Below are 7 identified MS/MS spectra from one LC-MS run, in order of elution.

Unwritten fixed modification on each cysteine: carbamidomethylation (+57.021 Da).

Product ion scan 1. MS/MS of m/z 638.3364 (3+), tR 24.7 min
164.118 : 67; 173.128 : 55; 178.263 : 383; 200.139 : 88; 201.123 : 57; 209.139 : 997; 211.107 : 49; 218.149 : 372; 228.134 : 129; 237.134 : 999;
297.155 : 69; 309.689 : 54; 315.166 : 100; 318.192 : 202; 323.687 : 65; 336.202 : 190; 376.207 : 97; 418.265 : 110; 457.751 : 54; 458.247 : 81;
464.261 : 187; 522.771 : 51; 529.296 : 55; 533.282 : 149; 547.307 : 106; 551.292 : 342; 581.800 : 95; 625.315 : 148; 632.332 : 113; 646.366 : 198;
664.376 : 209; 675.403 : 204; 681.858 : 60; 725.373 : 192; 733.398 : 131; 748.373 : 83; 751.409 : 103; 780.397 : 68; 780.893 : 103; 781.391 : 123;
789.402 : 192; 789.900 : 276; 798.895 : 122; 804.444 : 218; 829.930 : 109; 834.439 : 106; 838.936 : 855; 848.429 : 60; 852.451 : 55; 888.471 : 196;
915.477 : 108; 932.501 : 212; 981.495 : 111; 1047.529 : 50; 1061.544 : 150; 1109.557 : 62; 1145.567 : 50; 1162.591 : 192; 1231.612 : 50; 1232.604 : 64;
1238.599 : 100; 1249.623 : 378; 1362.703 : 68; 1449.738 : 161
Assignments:
200.14	y2-H2O
201.12	y2-NH3
209.14	a2
218.15	y2
228.13	int. VQ
237.13	b2
297.16	int. VQS-H2O
315.17	int. VQS
318.19	b3-H2O
323.69	b6-H2O++
336.20	b3
376.21	b7++
418.27	y4
457.75	y8-H2O++
464.26	b4
529.30	y5-H2O
533.28	b5-H2O
547.31	y5
551.29	b5
581.80	y10++
625.32	y11++
632.33	prec-H2O+++
646.37	b6-H2O
664.38	b6
675.40	y6
681.86	y12++
725.37	y13++
733.40	b7-H2O
748.37	b13++
751.41	b7
780.40	y14-H2O++
780.89	y14-NH3++
781.39	y14-NH3++ iso1
789.40	y14++
789.90	y14++ iso1
798.90	b14++
804.44	y7
829.93	y15-H2O++
834.44	b8-H2O
838.94	y15++
848.43	b15++
852.45	b8
888.47	y16++
915.48	y8-NH3
932.50	y8
981.50	b9
1061.54	y9
1109.56	b10
1145.57	y10-NH3
1162.59	y10
1231.61	y11-H2O
1232.60	y11-NH3
1238.60	b11
1249.62	y11
1362.70	y12
1449.74	y13
Peptide call: HVVQSISTEQEKETVAK - 99%

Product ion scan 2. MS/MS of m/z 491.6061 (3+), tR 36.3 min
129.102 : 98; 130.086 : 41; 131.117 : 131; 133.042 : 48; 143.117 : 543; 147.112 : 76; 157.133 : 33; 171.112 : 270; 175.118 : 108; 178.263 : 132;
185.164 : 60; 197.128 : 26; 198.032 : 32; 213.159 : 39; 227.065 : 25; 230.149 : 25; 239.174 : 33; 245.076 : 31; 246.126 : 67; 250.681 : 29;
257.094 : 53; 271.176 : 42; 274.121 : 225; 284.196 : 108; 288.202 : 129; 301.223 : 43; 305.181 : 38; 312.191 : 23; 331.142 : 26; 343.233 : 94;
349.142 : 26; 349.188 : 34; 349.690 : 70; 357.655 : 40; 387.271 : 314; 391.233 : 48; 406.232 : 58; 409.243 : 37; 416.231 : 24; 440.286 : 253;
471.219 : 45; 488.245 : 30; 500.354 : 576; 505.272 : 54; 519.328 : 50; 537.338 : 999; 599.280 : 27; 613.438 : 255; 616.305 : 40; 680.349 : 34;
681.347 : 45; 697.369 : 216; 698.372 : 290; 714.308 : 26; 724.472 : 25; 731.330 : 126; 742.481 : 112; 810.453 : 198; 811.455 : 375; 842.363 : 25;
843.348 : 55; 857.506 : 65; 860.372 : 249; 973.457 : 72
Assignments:
175.12	y1
230.15	b2
250.68	y4++
271.18	y2-NH3
288.20	y2
357.66	b7-NH3++
387.27	y3
471.22	b5-NH3
488.25	b5
500.35	y4
599.28	b6-NH3
613.44	y5
616.31	b6
714.31	b7-NH3
724.47	y6-H2O
731.33	b7
742.48	y6
842.36	b8-H2O
843.35	b8-NH3
857.51	y7
860.37	b8
973.46	b9
Peptide call: KTSGNQDEILVIR - 99%
Probably co-isolated: AVLCPPPVK (2+, m/z 490.78): y1 147.11, b2 171.11, b3 284.20, y3 343.23, y4 440.29, y5 537.34, y6 697.37, y7 810.45

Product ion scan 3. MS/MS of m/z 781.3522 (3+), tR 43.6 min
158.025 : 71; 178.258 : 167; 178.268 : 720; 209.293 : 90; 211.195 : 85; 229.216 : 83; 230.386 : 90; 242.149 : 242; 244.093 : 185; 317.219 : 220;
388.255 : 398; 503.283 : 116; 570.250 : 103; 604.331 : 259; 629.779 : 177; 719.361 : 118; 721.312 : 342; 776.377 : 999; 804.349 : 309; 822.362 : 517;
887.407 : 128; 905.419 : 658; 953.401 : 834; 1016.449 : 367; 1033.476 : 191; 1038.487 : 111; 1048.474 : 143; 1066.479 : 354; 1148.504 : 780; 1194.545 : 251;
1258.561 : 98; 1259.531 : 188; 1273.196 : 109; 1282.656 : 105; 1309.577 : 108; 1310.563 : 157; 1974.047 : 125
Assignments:
242.15	int. LQ
244.09	int. DQ
317.22	y3
388.26	y4
503.28	y5
604.33	y6
629.78	y12-H2O++
719.36	y7
721.31	b6
776.38	y8
804.35	b7-H2O
822.36	b7
887.41	y9-H2O
905.42	y9
953.40	b8
1016.45	y10-NH3
1033.48	y10
1038.49	a9
1048.47	b9-H2O
1066.48	b9
1148.50	y11
1194.55	b10
1258.56	y12-H2O
1259.53	y12-NH3
1309.58	b11
Peptide call: KDQEGYTMLQDQEGDTDAGLK - 99%

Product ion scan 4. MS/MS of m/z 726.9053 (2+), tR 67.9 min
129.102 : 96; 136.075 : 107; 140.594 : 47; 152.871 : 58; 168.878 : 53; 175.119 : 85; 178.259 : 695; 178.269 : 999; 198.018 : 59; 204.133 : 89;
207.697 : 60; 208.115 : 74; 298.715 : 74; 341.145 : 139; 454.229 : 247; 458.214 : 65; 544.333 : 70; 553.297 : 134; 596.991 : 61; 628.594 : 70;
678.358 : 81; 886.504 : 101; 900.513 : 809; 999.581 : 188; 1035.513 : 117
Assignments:
175.12	y1
341.15	b3
454.23	b4
553.30	b5
900.51	y8
999.58	y9
Peptide call: DPQLVPTIIETAR - 90%

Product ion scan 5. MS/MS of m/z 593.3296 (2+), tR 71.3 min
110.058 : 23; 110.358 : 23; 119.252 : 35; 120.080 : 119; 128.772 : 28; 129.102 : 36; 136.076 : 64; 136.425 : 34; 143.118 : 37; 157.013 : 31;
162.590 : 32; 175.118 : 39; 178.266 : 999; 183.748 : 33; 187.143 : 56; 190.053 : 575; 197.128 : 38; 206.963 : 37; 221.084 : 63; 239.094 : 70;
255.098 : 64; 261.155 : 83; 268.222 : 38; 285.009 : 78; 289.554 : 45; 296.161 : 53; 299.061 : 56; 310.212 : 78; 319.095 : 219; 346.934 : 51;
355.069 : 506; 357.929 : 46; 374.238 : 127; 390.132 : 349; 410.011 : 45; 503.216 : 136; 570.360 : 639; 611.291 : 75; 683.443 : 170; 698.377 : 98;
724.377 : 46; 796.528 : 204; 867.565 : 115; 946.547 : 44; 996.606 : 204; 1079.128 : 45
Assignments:
129.10	y1-H2O
190.05	b1
197.13	int. PV
255.10	b2-CH4SO
261.16	y2
310.21	int. IPV
319.10	b2
374.24	y3
390.13	b3
503.22	b4
570.36	y5
683.44	y6
796.53	y7
867.57	y8
996.61	y9
Peptide call: [Acetyl]-M[Oxidation]EALIPVINK - 99%

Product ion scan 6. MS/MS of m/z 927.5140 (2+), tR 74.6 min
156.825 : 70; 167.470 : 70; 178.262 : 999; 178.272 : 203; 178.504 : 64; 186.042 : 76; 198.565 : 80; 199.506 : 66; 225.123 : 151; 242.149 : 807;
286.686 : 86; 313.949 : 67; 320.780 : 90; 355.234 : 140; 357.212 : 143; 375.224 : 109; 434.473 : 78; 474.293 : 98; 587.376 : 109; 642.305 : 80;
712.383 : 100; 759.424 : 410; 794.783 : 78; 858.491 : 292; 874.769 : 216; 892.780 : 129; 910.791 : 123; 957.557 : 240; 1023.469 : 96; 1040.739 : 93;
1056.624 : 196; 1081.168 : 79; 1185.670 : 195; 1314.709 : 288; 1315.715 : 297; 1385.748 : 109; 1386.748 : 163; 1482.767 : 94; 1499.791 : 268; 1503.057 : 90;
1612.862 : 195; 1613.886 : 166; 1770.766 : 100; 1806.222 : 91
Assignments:
225.12	b2-NH3
242.15	b2
355.23	b3
357.21	y3-H2O
375.22	y3
474.29	y4
587.38	y5
759.42	y7
858.49	y8
957.56	y9
1056.62	y10
1185.67	y11
1314.71	y12
1315.72	y12 iso1
1385.75	y13
1386.75	y13 iso1
1482.77	y14-NH3
1499.79	y14
1612.86	y15
Peptide call: IQINAEEVVVGDLVEVK - 99%

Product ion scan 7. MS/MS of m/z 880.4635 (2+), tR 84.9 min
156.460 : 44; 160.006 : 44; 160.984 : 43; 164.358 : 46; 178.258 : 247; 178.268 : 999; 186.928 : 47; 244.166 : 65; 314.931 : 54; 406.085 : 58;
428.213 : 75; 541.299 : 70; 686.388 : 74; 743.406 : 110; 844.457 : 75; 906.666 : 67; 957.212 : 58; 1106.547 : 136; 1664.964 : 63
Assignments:
244.17	y2
428.21	b4
541.30	b5
686.39	y6
743.41	y7
844.46	y8
1106.55	y10
Peptide call: ALQDLLDFTGPPTFPK - 90%

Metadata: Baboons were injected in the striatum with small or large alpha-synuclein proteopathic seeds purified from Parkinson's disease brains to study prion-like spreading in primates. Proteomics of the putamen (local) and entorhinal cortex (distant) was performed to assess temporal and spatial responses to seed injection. The sample: organism: Papio (baboon). Protein cleavage by trypsin. For these measurements the instrument was Orbitrap Fusion Lumos and fragmentation was done by HCD.